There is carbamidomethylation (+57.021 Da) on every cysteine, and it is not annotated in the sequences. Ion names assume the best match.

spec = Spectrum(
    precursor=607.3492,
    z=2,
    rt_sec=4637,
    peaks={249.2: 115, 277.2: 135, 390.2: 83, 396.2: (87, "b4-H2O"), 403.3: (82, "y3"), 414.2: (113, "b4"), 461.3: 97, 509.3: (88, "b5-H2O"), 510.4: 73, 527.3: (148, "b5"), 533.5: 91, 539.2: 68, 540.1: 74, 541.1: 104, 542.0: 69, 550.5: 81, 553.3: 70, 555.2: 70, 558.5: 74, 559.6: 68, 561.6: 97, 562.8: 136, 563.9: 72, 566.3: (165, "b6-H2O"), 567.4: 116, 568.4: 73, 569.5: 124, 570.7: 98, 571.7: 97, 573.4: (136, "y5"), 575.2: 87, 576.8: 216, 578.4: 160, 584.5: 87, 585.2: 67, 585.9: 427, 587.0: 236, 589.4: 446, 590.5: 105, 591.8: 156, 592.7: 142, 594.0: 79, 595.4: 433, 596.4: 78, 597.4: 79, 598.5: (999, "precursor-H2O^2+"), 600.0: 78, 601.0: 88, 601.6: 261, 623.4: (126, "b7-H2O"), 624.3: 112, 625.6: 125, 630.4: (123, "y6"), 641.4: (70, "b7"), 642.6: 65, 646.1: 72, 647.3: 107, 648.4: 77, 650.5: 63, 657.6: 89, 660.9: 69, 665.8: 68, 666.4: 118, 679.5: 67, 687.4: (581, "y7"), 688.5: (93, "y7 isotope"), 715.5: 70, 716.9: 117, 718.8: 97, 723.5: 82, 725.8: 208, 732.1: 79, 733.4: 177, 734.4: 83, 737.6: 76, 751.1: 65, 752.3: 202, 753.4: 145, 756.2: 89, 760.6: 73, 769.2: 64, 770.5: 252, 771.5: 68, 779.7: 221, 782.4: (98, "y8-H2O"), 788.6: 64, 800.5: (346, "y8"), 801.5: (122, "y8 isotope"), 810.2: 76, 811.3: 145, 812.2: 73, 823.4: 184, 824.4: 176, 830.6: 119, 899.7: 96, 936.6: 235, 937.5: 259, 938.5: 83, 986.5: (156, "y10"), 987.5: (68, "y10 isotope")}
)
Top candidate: INSVLGGGILDR
Probability: 99%
Competing matches: none close
Intensity explained: 26%; Bond coverage: 6 of 11; Order taken from the database: I1-N2, S3-V4, G8-I9, L10-R12

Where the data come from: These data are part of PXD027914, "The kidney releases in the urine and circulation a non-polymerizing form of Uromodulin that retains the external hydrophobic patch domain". The sample originates from Homo sapiens. The sample: method: Orbitrap Fusion Lumos, trypsin digest, CID. Digestion: trypsin. Fragment ions were generated by CID. Fragment masses are of low resolution, good to about 0.5 m/z.